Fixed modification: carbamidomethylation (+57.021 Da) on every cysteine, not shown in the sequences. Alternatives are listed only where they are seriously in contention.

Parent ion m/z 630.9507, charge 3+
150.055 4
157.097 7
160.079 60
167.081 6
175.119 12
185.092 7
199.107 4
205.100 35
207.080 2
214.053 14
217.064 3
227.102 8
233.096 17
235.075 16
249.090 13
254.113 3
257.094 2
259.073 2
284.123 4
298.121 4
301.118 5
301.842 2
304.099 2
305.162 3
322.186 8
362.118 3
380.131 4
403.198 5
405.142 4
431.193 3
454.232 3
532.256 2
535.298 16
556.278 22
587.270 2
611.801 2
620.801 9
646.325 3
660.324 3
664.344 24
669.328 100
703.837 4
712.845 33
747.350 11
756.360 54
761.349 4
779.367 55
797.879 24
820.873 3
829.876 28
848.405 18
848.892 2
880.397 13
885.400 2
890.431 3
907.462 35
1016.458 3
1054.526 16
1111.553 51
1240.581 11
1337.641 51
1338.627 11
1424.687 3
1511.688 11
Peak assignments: y11++ = 669.328, y6 = 779.367, y13++ = 756.360, y9 = 1111.553, y11 = 1337.641, y7 = 907.462, a2 = 205.100, y12++ = 712.845, y14++ = 829.876, y5 = 664.344, y14-CH4SO++ = 797.879, y9++ = 556.278, y15-CH4SO++ = 848.405, b2 = 233.096, int M[+15.9949]S = 235.075, y4 = 535.298, y8 = 1054.526, y15++ = 880.397, int TM[+15.9949] = 249.090, y1 = 175.119, y13 = 1511.688, y13-H2O++ = 747.350, y10 = 1240.581, y10++ = 620.801, int PE = 227.102, y2 = 322.186, int SP = 185.092, int SP-CO = 157.097, int SP-H2O = 167.081, y6-H2O = 761.349, y12-H2O++ = 703.837, int PE-CO = 199.107, b3 = 380.131, int PEG = 284.123, b3-H2O = 362.118, int PEGF = 431.193, y11-H2O++ = 660.324, y14-H2O++ = 820.873, int M[+15.9949]S-H2O = 217.064, y12 = 1424.687, y7++ = 454.232, y2-NH3 = 305.162, y7-NH3 = 890.431, y5-H2O = 646.325, y15+++ = 587.270, y10-H2O++ = 611.801, int M[+15.9949]S-CO = 207.080
Likeliest peptide: MTM[+15.9949]SSPEGFKDENVFR (near certain, 99%)
Elemental formula: C80H123N21O28S2
Theoretical neutral mass: 1889.8288 Da
Mass error: +0.8 ppm
Matched intensity: 86%
Backbone bonds with an ion: 14 of 15
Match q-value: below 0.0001
From protein: glucokinase (SMACR_01265, A0A8S8ZXR2)
Position in protein: 336-351
Stretches of unproven order: N13-V14

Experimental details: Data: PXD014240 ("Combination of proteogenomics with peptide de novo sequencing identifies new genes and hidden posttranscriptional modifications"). Sample from Sordaria macrospora. Conditions of this sample: strain: R19027 (wild type); genotype: wild type; genome: PRJNA391581; material: mycelium; time: 7 days; medium: BMM liquid medium; method: trypsin digestion, pH 8. The proteins had been digested by trypsin.